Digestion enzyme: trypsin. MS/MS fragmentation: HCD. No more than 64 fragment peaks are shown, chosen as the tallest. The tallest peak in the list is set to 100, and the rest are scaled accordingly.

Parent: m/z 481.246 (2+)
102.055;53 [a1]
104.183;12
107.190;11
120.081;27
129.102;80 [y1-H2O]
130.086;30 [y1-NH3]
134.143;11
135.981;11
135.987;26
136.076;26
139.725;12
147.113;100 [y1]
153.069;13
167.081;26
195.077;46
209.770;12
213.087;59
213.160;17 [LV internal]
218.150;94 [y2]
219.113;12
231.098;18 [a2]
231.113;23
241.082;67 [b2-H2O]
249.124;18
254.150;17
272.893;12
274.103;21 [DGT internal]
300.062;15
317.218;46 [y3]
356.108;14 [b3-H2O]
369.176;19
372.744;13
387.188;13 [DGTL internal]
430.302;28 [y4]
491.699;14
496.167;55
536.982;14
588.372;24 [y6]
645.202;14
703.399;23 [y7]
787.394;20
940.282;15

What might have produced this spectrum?
#1 EEDGTLVAK	very strong, 99%

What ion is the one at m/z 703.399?
Assignment for m/z 703.399: y7, i.e. the last 7 residues (DGTLVAK), charge 1+.